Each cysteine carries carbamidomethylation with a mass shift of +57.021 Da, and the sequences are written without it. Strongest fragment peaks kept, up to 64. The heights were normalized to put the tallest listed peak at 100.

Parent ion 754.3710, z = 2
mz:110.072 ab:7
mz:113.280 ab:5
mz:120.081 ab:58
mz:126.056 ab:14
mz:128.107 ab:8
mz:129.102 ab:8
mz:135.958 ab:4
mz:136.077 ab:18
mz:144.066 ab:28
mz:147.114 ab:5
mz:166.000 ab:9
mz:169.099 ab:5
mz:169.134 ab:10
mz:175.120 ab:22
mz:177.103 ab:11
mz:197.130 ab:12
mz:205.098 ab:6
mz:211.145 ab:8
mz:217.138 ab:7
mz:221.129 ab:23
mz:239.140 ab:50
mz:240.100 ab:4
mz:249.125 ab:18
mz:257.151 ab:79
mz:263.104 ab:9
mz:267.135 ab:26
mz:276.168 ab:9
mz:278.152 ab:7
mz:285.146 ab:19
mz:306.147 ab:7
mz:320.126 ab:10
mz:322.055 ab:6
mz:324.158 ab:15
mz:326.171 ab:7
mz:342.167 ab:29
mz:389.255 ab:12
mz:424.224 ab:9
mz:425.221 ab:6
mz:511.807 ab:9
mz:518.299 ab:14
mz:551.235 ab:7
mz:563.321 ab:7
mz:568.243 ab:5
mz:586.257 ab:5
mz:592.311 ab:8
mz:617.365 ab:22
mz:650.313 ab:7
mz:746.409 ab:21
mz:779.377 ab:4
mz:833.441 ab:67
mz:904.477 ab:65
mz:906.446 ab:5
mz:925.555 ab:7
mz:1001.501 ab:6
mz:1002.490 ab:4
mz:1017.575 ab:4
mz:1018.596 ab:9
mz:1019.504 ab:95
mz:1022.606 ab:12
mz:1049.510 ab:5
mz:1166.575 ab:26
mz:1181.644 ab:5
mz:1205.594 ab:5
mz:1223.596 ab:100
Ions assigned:
* 175.120 = y(1)
* 276.168 = y(2)
* 389.255 = y(3)
* 518.299 = y(4)
* 617.365 = y(5)
* 746.409 = y(6)
* 833.441 = y(7)
* 904.477 = y(8)
* 1019.504 = y(9)
* 1166.575 = y(10)
* 1223.596 = y(11)
* 285.146 = b(2)
* 342.167 = b(3)
* 1001.501 = y(9)-H2O
* 1205.594 = y(11)-H2O
* 267.135 = b(2)-H2O
* 324.158 = b(3)-H2O
* 586.257 = b(5)-H2O
* 144.066 = a(1)
* 257.151 = a(2)
* 177.103 = GF-CO internal
* 205.098 = GF internal
* 263.104 = FD internal
* 320.126 = GFD internal
* 120.081 = imm. F
Likeliest peptide: (ac)-ELGFDASEVELTR
Confidence: possible

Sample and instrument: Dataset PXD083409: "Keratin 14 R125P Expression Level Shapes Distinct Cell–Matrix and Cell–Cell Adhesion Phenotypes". organism=Homo sapiens. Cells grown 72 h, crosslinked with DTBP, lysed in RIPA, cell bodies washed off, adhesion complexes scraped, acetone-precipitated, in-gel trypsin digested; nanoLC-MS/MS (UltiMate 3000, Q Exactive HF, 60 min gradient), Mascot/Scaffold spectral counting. Enzymatic digestion was performed using trypsin. Instrument used: Q Exactive HF.